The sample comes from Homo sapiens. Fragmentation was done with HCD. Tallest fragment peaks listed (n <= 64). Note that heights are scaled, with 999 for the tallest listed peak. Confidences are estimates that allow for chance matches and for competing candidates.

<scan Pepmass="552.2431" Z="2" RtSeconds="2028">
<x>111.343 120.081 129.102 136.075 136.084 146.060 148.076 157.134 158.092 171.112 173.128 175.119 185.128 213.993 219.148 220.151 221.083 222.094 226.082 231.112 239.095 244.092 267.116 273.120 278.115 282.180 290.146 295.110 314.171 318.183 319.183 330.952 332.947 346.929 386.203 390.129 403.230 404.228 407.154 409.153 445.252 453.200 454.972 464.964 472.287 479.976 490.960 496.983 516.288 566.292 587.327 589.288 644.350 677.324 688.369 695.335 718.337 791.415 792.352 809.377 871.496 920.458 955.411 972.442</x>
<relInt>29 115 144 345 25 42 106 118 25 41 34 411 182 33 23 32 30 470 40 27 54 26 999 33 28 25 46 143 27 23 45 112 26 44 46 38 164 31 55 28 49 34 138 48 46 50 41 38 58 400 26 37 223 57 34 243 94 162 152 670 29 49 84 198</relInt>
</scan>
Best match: MYNEYLDR (0.99)
PTMs: none | Calculated monoisotopic mass: 1102.4753 Da | Cleavages seen: 7 of 7 | Protein: Golgi to ER traffic protein 4 homolog (GET4, Q7L5D6) | Position in protein: 271-278 | Taxon: Homo sapiens | Neutral mass: 1102.472 Da | Stretches of unproven order: none
Assigned peaks: 175.119 = y(1), 290.146 = y(2), 403.230 = y(3), 566.292 = y(4), 695.335 = y(5), 809.377 = y(6), 972.442 = y(7), 295.110 = b(2), 409.153 = b(3), 158.092 = y(1)-NH3, 273.120 = y(2)-NH3, 386.203 = y(3)-NH3, 677.324 = y(5)-H2O, 792.352 = y(6)-NH3, 955.411 = y(7)-NH3, 267.116 = a(2), 226.082 = int NE-H2O, 244.092 = int NE, 278.115 = int YN, 407.154 = int YNE, 136.075 = Y immonium